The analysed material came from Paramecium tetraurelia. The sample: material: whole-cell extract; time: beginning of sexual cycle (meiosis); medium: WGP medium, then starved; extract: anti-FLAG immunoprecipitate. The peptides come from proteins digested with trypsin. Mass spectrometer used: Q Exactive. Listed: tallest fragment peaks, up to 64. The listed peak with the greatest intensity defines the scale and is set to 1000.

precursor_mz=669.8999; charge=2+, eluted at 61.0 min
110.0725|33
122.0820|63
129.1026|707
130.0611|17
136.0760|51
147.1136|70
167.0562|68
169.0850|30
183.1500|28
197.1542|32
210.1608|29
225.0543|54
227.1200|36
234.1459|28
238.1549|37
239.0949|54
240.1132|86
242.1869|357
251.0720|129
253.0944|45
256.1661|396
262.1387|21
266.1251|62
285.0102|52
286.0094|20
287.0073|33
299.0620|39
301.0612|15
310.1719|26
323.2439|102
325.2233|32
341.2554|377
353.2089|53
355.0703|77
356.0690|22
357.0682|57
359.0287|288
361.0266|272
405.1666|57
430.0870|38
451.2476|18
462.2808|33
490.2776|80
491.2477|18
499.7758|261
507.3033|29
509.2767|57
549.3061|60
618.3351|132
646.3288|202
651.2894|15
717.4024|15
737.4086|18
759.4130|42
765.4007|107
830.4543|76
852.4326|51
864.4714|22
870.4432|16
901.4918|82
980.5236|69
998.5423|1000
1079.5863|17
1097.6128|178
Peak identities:
y1+ +K 147.1136
y2+ +S 234.1459
y4+ +QF 509.2767
y5+ +H 646.3288
y6+ +I 759.4130
y7+ +A 830.4543
y8+ +A 901.4918
y8++ 451.2476
y9+ +P 998.5423
y9++ 499.7758
y10+ +V 1097.6128
y10++ 549.3061
b2+ +IK 242.1869
b3+ +V 341.2554
y1-H2O+ 129.1026
y9-H2O+ 980.5236
b3-H2O+ 323.2439
int. AAI 256.1661
int. HQ 266.1251
int. KVP 325.2233
int. PAAIH 490.2776
int. PAAIHQ 618.3351
H immonium 110.0725
Candidate peptides:
1. IKVPAAIHQFSK, probability 99%
Formula: C63H103N17O15 | Error: +2.5 ppm | Share of listed intensity explained: 67% | Bonds covered: 9 of 11 | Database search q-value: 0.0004 | Measured neutral mass: 1337.785 Da